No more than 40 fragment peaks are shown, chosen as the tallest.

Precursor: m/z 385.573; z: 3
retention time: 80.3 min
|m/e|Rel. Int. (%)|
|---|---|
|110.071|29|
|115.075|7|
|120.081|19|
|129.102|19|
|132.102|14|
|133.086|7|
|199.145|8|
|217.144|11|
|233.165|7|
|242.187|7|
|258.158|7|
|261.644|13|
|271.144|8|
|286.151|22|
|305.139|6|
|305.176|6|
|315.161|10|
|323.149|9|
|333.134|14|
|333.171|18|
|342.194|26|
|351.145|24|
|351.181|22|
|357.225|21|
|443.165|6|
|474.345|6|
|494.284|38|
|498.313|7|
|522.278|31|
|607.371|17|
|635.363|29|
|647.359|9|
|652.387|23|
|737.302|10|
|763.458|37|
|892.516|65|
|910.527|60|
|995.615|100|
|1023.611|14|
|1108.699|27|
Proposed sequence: REVHLKFLL
ID confidence: very strong
Modifications: none
Chemical formula: C55H91N15O12
Intensity explained: 64%
Bonds covered: 6 of 8
Organism: Homo sapiens
Observed mass: 1153.697 Da
Stretches of unproven order: R1-E2, V3-H4
Matched peaks: 110.071 is Imm-H; 120.081 is Imm-F; 132.102 is y1; 242.187 is int. LK; 258.158 is a2; 261.644 is b4++; 286.151 is b2; 357.225 is a3; 494.284 is a4; 522.278 is b4; 607.371 is a5; 635.363 is b5; 763.458 is b6; 892.516 is b7-H2O; 910.527 is b7; 995.615 is a8; 1023.611 is b8

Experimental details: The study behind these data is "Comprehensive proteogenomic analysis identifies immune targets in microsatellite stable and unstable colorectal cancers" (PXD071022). The origin of the sample is Homo sapiens. Sample details: material: primary tumor tissue (colon); clinical group: colorectal adenocarcinoma; extract: HLA class I peptides (W6/32 immunoprecipitation). Peptides analyzed as is, no protease digest. Instrument | Orbitrap Ascend.